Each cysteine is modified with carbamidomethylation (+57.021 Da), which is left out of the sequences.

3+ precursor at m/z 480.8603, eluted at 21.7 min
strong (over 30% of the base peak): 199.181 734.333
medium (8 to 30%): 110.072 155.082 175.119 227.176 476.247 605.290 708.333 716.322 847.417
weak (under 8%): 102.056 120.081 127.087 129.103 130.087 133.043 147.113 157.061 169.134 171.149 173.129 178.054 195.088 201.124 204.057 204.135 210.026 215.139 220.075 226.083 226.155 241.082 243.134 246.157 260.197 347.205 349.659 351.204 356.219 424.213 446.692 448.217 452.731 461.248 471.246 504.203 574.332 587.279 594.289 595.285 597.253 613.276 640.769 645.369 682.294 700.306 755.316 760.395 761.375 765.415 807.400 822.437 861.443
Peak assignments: 175.119 y1, 448.217 y4, 595.285 y5, 755.316 y6, 446.692 y7++, 504.203 y8++, 597.253 y10++, 640.769 y11++, 133.043 a1, 220.075 a2, 110.072 H immonium, 120.081 F immonium
Potential peptides:
1. CSSVDHCFSADR - fairly confident
Modified residues: only the fixed ones
Theoretical neutral mass: 1439.5558 Da
Mass error: +2.3 ppm
Intensity explained: 10%
From protein: Zinc finger protein 318 (ZNF318, Q5VUA4)
Protein's organism: Homo sapiens
Another precursor seems to contribute: GPVNNEFGK (2+, m/z 481.24): 147.113 y1, 155.082 b2, 204.135 y2, 351.204 y3, 594.289 y5, 708.333 y6, 807.400 y7

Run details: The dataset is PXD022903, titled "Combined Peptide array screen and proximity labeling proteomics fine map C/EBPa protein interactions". Species sampled: Homo sapiens. Sample conditions: strain: NB4; material: cells; extract: neutravidin pulldown of biotinylated proteins; method: BioID, label-free DDA, Q Exactive HF-X. The sample was digested using trypsin. Fragmentation: HCD.